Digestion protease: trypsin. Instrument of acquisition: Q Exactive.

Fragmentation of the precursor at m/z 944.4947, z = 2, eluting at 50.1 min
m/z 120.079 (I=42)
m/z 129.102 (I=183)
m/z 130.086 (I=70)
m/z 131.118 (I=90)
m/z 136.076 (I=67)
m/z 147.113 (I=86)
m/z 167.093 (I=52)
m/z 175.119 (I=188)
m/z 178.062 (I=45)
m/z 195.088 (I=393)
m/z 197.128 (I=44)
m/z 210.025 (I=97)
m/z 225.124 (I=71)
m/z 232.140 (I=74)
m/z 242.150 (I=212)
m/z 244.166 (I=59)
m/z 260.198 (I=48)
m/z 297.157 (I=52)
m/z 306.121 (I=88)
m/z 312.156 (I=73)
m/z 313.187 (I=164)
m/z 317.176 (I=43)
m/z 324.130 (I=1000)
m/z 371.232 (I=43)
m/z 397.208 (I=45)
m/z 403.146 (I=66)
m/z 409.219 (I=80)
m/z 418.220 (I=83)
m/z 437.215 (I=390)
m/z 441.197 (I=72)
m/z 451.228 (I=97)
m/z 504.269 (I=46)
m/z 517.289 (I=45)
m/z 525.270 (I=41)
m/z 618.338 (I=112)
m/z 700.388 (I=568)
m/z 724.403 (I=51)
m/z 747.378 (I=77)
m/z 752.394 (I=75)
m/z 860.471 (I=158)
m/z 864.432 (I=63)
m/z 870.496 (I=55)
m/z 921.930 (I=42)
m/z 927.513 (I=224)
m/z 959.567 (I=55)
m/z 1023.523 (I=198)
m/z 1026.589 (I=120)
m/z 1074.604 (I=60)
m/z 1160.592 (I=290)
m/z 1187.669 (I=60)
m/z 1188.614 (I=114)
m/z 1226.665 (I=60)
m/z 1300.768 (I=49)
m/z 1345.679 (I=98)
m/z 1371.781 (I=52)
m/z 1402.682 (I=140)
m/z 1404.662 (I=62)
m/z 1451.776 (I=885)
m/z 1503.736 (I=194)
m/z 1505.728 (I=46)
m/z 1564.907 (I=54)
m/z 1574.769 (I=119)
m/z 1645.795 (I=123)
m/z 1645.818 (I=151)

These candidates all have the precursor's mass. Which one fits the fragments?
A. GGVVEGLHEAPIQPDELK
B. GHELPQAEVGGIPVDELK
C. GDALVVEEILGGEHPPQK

GHELPQAEVGGIPVDELK (B). Ion matches (b and y): 4 for A, 13 for B and 1 for C.

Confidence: 0.99
Labelled peaks:
324.130,b3
1451.776,y14
700.388,y6
195.088,b2
437.215,b4
927.513,y9
129.102,y1-H2O
1026.589,y10
1188.614,b12
306.121,b3-H2O
147.113,y1
409.219,a4
312.156,int. PVD
441.197,int. PVDE
130.086,y1-NH3
1226.665,y12
870.496,y8
297.157,int. PQA
167.093,a2
260.198,y2
504.269,y4
197.128,int. PV
371.232,y3-H2O
525.270,int. PQAEV